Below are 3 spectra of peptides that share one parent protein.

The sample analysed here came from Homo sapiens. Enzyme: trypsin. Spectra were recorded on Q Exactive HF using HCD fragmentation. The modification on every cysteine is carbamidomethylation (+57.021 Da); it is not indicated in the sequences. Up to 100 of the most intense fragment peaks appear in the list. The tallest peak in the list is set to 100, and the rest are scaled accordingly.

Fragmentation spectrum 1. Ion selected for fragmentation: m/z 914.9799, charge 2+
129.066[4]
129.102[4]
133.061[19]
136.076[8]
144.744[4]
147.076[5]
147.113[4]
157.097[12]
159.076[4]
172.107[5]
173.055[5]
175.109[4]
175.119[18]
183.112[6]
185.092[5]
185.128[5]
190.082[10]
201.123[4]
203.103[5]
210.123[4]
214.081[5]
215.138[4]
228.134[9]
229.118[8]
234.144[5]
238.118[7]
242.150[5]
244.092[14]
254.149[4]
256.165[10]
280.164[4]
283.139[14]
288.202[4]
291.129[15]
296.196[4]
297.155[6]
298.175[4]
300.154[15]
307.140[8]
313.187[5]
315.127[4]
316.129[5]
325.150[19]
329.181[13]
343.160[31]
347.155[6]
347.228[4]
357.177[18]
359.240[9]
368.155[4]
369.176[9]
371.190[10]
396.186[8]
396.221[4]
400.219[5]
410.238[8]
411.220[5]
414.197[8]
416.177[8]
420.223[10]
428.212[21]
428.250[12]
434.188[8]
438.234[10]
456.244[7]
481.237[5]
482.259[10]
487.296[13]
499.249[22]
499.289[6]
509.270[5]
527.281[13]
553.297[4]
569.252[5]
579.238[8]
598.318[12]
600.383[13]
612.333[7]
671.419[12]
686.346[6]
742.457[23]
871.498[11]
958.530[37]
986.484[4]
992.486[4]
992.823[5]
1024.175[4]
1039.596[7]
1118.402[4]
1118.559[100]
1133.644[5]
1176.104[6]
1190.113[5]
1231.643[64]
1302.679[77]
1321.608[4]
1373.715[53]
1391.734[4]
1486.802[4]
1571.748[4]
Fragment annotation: 1118.56 is y10, 1302.68 is y12, 1231.64 is y11, 1373.72 is y13, 958.53 is y9, 343.16 is b4, 742.46 is y7, 325.15 is b4-H2O, 357.18 is internal GADL, 175.12 is y1, 300.15 is internal ADL, 244.09 is internal GAD, 487.30 is y4, 527.28 is b6, 600.38 is y5, 428.25 is a5, 671.42 is y6, 598.32 is b7, 157.10 is b2, 871.50 is y8, 371.19 is internal ADLA, 438.23 is b5-H2O, 256.17 is internal LAA, 228.13 is b3, 359.24 is y3, 229.12 is internal DL, 456.24 is b5, 499.29 is a6, 185.13 is internal LA, 242.15 is internal LQ, 313.19 is internal ALQ, 509.27 is b6-H2O, 288.20 is y2, 210.12 is b3-H2O, 129.10 is a2, 1486.80 is y14, 129.07 is internal GA, 201.12 is internal DL-CO
Possible peptides:
1) VGADLAALCSEAALQAIR: secure

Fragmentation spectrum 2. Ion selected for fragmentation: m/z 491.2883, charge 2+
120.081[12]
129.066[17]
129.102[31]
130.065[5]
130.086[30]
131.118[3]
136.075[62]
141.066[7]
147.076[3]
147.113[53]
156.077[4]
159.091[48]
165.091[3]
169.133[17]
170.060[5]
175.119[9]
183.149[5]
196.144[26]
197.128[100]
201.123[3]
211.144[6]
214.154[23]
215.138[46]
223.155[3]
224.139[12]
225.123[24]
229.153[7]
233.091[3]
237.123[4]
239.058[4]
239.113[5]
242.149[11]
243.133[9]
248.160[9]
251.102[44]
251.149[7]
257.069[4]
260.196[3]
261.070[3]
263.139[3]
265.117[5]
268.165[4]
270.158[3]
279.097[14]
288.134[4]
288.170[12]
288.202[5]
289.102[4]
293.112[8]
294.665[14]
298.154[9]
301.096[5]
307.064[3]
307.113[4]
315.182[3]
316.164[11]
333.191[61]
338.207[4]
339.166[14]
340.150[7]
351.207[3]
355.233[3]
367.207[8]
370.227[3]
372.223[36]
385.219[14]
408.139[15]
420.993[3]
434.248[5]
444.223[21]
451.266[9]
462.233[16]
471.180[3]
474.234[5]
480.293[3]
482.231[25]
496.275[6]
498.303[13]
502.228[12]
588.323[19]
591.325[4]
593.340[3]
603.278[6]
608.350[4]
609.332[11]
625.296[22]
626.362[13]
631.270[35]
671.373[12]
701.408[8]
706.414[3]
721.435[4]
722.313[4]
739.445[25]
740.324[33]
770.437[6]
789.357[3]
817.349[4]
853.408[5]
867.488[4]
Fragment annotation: 147.11 is y1, 215.14 is a2, 129.10 is y1-H2O, 130.09 is y1-NH3, 739.45 is y6, 225.12 is b2-H2O, 385.22 is y3, 498.30 is y4, 626.36 is y5, 609.33 is y5-NH3, 248.16 is y2, 243.13 is b2, 367.21 is y3-H2O, 608.35 is y5-H2O, 721.44 is y6-H2O, 338.21 is b3-H2O, 480.29 is y4-H2O, 370.23 is y6^2+, 355.23 is internal ILQ
Possible peptides:
1) EILQIHTK: secure

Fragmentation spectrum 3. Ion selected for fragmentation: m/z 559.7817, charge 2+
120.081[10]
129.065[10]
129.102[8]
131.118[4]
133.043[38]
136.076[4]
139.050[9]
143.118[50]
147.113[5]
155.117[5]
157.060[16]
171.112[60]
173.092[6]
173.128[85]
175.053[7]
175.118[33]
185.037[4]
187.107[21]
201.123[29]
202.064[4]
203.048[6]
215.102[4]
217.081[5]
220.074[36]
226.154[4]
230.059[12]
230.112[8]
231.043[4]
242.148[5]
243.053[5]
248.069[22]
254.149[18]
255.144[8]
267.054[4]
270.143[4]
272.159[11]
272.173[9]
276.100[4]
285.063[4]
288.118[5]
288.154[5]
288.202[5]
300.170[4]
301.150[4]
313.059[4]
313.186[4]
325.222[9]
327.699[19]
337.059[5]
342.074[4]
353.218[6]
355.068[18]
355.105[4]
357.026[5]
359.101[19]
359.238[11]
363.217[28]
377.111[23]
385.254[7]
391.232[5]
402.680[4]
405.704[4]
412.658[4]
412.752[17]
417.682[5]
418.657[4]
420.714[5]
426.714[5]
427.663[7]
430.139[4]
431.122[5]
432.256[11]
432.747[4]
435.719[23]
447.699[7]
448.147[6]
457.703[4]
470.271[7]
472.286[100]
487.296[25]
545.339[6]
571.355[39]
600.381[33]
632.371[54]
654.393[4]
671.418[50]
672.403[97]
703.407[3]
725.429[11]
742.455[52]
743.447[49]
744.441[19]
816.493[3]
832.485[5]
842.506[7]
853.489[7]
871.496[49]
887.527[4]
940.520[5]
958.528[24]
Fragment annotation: 742.46 is y7, 671.42 is y6, 871.50 is y8, 133.04 is a1, 220.07 is a2, 175.12 is y1, 600.38 is y5, 363.22 is y7-NH3^2+, 487.30 is y4, 958.53 is y9, 377.11 is b3, 248.07 is b2, 359.10 is b3-H2O, 327.70 is y6-NH3^2+, 230.06 is b2-H2O, 725.43 is y7-NH3, 359.24 is y3, 853.49 is y8-H2O, 470.27 is y4-NH3, 448.15 is b4, 288.20 is y2, 940.52 is y9-H2O, 288.12 is internal SEA, 313.19 is internal ALQ, 654.39 is y6-NH3, 430.14 is b4-H2O
Possible peptides:
1) CSEAALQAIR: secure

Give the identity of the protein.
Transitional endoplasmic reticulum ATPase (VCP, P55072).

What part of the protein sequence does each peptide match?
EILQIHTK (379-386), VGADLAALCSEAALQAIR (407-424), CSEAALQAIR (415-424).

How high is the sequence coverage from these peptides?
The sequence coverage is 26 of 806 residues, equal to 3%.